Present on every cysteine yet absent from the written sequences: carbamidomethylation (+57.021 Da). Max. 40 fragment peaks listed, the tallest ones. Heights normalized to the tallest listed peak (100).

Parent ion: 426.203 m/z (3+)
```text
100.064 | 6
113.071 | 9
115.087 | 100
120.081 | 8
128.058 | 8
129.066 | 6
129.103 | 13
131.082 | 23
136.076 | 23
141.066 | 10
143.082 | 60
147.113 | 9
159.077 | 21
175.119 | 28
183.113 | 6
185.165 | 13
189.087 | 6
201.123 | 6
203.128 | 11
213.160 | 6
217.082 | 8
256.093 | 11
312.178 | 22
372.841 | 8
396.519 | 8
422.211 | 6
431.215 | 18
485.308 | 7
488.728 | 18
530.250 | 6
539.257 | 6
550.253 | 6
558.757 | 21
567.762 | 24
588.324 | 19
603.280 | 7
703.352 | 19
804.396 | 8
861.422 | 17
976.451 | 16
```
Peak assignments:
y(1) +R: 175.119
y(2) +H: 312.178
y(4) +YL: 588.324
y(5) +D: 703.352
y(6) +T: 804.396
y(7) +G: 861.422
y(7)++: 431.215
y(8) +D: 976.451
y(8)++: 488.728
y(9)++ +T: 539.257
y(10)++ +G: 567.762
y(11)++ +A: 603.280
b(2) +AA: 143.082
y(7)-H2O++: 422.211
y(9)-H2O++: 530.250
y(10)-H2O++: 558.757
a(2): 115.087
AG internal: 129.066
GT-CO internal: 131.082
GT-H2O internal: 141.066
GT internal: 159.077
TD-CO internal: 189.087
TD internal: 217.082
Imm-Y: 136.076
Possible sequences:
* AAGTDGTDYLHR (confidence 99%)
Calculated monoisotopic mass: 1275.5844 Da; Observed mass: 1275.587 Da

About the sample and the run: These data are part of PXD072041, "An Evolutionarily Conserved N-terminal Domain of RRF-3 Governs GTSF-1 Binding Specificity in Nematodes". Species in the dataset: Caenorhabditis briggsae and Pristionchus pacificus. Proteins were proteolysed with trypsin. Data were collected with HCD fragmentation on Q Exactive Plus.